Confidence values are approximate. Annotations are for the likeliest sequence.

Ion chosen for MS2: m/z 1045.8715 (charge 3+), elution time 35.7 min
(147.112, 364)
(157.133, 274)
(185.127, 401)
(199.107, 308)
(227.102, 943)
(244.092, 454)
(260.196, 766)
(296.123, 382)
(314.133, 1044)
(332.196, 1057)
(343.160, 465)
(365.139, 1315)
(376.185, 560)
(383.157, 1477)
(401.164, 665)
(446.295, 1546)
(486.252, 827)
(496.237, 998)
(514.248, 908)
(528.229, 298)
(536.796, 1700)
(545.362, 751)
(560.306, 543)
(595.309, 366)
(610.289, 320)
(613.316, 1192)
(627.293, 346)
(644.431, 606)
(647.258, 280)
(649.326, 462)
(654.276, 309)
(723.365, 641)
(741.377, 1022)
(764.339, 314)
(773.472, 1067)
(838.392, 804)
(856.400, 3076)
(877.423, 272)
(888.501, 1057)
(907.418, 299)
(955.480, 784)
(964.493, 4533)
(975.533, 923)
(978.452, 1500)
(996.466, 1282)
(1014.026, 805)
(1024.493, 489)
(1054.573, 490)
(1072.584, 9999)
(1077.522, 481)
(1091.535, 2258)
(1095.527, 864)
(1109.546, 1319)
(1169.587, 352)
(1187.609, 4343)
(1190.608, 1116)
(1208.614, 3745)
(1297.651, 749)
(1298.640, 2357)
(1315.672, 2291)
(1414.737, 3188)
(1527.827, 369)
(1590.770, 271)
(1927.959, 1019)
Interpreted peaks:
m/z 1072.584: y(10)
m/z 964.493: y(18)^2
m/z 1187.609: y(11)
m/z 1208.614: b(11)
m/z 1414.737: y(13)
m/z 1298.640: y(12)-NH3
m/z 1315.672: y(12)
m/z 1091.535: b(10)-H2O
m/z 536.796: y(10)^2
m/z 446.295: y(4)
m/z 978.452: b(9)-H2O
m/z 1109.546: b(10)
m/z 996.466: b(9)
m/z 613.316: internal PESSIV
m/z 1190.608: b(11)-H2O
m/z 773.472: y(7)
m/z 332.196: b(3)
m/z 888.501: y(8)
m/z 314.133: internal PES
m/z 227.102: internal PE
m/z 975.533: y(9)
m/z 514.248: internal PESSI
m/z 1014.026: y(19)^2
m/z 838.392: b(7)
m/z 955.480: y(18)-H2O^2
m/z 260.196: y(2)
m/z 545.362: y(5)
m/z 1297.651: y(12)-H2O
m/z 401.164: internal PESS
m/z 723.365: b(6)
m/z 644.431: y(6)
m/z 376.185: internal FLD
m/z 560.306: b(5)
m/z 1054.573: y(10)-H2O
m/z 343.160: internal VQD
m/z 244.092: internal QD
m/z 185.127: b(2)
m/z 296.123: internal PES-H2O
m/z 1527.827: y(14)
m/z 147.112: y(1)
m/z 627.293: internal PSN(deam)EVV
m/z 199.107: internal PE-CO
m/z 528.229: internal PSN(deam)EV
m/z 157.133: a(2)
m/z 1590.770: b(15)-H2O
Putative IDs:
1. AIFLDYDGTLVPESSIVQDPSN(deam)EVVSVLK, confident, 99%
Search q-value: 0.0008
Observed mass: 3134.593 Da
Order not shown by the fragments: A1-I2, L4-D5, G8-T9, P12-S15, S26-V27

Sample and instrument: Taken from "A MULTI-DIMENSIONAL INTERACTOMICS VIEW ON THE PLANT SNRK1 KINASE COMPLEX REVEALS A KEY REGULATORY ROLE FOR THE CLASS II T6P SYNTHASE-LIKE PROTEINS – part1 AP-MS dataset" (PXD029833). The sample material stems from Arabidopsis thaliana. Enzyme used for proteolysis: trypsin.